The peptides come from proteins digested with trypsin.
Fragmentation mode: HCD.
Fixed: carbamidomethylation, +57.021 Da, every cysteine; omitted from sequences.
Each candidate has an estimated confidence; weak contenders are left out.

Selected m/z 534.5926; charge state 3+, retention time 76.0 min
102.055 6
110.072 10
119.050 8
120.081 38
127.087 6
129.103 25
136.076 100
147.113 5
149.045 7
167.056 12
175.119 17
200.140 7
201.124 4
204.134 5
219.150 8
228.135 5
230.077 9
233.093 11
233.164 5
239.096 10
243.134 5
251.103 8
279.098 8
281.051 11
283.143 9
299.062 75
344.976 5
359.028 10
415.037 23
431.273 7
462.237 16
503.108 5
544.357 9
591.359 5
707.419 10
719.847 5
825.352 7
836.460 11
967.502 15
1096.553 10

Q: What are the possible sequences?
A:
#1 YDNLEMEYLQKR (99%)

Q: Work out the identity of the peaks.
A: E immonium 102.055; Y immonium 136.076; y1 175.119; a2 251.103; b2 279.098; y3 431.273; y4 544.357; y5 707.419; y11^2 719.847; y6 836.460; y7 967.502; y8 1096.553

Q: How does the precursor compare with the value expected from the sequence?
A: The error is +0.3 ppm relative to the theoretical m/z of 534.5925.

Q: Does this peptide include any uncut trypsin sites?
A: No cut occurred after K11, so the count is 1.

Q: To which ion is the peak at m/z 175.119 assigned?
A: m/z 175.119 is identified as y1, representing the last residue (R), charge 1+.